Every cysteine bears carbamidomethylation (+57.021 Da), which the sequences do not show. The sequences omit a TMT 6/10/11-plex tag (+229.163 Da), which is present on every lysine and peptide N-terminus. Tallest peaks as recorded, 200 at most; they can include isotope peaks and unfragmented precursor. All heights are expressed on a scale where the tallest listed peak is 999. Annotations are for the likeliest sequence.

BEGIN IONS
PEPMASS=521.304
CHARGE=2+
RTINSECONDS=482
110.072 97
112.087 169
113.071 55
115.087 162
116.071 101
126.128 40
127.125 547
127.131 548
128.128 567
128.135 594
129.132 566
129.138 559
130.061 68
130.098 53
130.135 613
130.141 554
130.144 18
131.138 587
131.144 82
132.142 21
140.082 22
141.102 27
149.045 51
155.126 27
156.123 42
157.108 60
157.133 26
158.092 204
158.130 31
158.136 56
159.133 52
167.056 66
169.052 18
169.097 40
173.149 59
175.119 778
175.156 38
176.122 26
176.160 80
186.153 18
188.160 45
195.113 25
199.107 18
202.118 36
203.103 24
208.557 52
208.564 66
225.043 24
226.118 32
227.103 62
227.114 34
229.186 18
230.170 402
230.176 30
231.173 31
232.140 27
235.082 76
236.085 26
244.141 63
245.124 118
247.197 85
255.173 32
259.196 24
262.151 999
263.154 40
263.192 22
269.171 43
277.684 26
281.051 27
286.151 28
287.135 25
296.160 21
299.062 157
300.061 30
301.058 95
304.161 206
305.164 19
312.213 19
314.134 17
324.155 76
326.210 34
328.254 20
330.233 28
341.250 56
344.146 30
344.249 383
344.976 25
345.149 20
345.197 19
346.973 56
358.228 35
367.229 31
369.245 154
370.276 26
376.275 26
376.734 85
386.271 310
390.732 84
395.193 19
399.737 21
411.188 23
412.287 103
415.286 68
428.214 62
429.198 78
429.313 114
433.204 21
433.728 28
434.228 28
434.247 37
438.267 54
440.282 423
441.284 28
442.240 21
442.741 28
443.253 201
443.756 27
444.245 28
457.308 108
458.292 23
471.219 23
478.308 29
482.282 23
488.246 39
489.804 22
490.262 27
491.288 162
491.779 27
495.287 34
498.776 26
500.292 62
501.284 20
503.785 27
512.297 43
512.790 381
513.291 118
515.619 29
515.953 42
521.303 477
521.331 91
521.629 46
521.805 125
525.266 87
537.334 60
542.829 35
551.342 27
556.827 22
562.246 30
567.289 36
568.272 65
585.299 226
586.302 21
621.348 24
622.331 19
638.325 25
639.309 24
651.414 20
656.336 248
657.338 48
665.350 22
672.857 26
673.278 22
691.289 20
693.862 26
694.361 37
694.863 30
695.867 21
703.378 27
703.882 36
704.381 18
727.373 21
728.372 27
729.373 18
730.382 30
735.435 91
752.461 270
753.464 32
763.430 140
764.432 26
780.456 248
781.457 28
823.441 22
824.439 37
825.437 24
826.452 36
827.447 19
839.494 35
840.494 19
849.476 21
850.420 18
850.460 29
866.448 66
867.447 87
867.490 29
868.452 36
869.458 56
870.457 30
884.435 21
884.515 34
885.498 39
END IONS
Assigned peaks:
| m/z | ion |
|---|---|
| 175.12 | y1 +R |
| 262.15 | y2 +S |
| 488.25 | y4 +PE |
| 585.30 | y5 +P |
| 656.34 | y6 +A |
| 386.27 | b1 +R |
| 457.31 | b2 +A |
| 651.41 | b4 +PP |
| 326.21 | b4++ |
| 780.46 | b5 +E |
| 390.73 | b5++ |
| 867.49 | b6 +S |
| 434.25 | b6++ |
| 157.11 | y1-H2O |
| 158.09 | y1-NH3 |
| 244.14 | y2-H2O |
| 245.12 | y2-NH3 |
| 471.22 | y4-NH3 |
| 567.29 | y5-H2O |
| 568.27 | y5-NH3 |
| 638.33 | y6-H2O |
| 639.31 | y6-NH3 |
| 440.28 | b2-NH3 |
| 537.33 | b3-NH3 |
| 763.43 | b5-NH3 |
| 849.48 | b6-H2O |
| 850.46 | b6-NH3 |
| 429.31 | a2 |
| 752.46 | a5 |
| 839.49 | a6 |
| 512.30 | precursor-H2O++ |
| 512.79 | precursor-NH3++ |
| 521.30 | precursor++ |
| 141.10 | AP-CO internal |
| 169.10 | AP internal |
| 195.11 | PP internal |
| 199.11 | PE-CO internal |
| 227.10 | PE internal |
| 314.13 | PES internal |
| 324.16 | PPE internal |
| 395.19 | APPE internal |
| 411.19 | PPES internal |
| 112.09 | Imm-R-NH3 |
| 230.17 | whole tag |
| 126.13 | reporter ion |
| 127.13 | reporter ion |
| 127.13 | reporter ion |
| 128.13 | reporter ion |
| 128.14 | reporter ion |
| 129.13 | reporter ion |
| 129.14 | reporter ion |
| 130.14 | reporter ion |
| 130.14 | reporter ion |
| 130.14 | reporter ion |
| 131.14 | reporter ion |
| 131.14 | reporter ion |
| 132.14 | reporter ion M+1 |
| 176.12 | y1 M+1 |
| 231.17 | whole tag M+1 |
| 263.15 | y2 M+1 |
| 441.28 | b2-NH3 M+1 |
| 513.29 | precursor-NH3++ M+1 |
| 521.81 | precursor++ M+1 |
| 586.30 | y5 M+1 |
| 657.34 | y6 M+1 |
| 753.46 | a5 M+1 |
| 764.43 | b5-NH3 M+1 |
| 781.46 | b5 M+1 |
| 840.49 | a6 M+1 |
Best match: RAPPESR
Reliability: firm
Mods: only the fixed ones | Calculated mass: 1040.5930 Da | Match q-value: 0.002 | Source protein: Thiosulfate sulfurtransferase (TST, Q16762) | Location: 282-288 | Taxon: Homo sapiens | Residues the ladder does not order: none

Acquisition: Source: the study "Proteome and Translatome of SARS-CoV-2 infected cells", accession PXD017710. The material is from Homo sapiens. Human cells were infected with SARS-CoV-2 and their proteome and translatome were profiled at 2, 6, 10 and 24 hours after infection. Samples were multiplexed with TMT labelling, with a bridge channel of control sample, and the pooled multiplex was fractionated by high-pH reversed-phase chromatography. Recorded for this sample: run type: fraction series; material: cells; fraction: 2. Protein digestion was performed with trypsin. The peptide ions were fragmented by HCD; the mass spectrometer was Q Exactive HF.